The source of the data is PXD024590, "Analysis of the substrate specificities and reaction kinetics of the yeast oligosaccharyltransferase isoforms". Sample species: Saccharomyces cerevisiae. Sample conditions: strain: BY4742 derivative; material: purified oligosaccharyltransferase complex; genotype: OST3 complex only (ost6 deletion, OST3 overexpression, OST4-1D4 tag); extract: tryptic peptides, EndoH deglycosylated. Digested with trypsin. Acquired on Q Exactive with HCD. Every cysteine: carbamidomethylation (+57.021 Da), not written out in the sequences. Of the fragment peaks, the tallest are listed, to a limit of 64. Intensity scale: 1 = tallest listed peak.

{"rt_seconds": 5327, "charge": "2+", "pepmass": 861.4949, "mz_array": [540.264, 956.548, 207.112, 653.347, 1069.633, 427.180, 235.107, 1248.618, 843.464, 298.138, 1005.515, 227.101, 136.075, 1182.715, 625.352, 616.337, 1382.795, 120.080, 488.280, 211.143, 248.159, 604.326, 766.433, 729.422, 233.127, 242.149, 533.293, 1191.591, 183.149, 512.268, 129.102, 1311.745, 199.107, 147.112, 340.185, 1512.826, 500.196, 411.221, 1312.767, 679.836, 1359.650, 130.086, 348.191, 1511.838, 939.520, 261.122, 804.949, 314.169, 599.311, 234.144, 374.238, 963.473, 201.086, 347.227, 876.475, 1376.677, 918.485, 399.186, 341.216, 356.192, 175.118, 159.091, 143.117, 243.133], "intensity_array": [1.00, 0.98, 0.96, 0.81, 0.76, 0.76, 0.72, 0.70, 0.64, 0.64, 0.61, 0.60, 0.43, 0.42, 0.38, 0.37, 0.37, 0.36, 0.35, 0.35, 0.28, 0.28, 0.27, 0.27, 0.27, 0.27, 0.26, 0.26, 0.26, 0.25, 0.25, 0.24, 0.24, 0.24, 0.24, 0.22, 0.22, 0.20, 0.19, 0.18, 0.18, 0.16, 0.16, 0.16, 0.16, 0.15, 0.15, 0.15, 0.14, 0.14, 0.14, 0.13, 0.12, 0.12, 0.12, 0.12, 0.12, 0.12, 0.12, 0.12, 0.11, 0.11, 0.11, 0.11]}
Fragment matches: 540.264 b(5) | 956.548 y(8) | 653.347 b(6) | 1069.633 y(9) | 427.180 internal PEAE | 843.464 y(7) | 298.138 internal PEA | 227.101 internal PE | 1182.715 y(10) | 625.352 a(6) | 616.337 y(5) | 1382.795 y(12) | 488.280 y(4) | 211.143 b(2) | 766.433 b(7) | 729.422 y(6) | 242.149 internal IQ | 183.149 a(2) | 512.268 a(5) | 129.102 y(1)-H2O | 199.107 internal PE-CO | 147.112 y(1) | 340.185 b(3) | 411.221 b(4) | 130.086 y(1)-NH3 | 1511.838 y(13) | 939.520 y(8)-NH3 | 804.949 y(14)++ | 314.169 internal AEI | 599.311 y(5)-NH3 | 374.238 y(3) | 201.086 internal EA | 341.216 internal LLN | 356.192 internal NIQ | 243.133 internal EI
Peptide: IPEAEILLNIQNNIK (prob. 0.99)
Modified residues: none
Calculated mass: 1720.9723 Da
Mass error: +1.7 ppm
Intensity explained: 61%
Bonds covered: 13 of 14
Organism: Saccharomyces cerevisiae
Precursor neutral mass: 1720.975 Da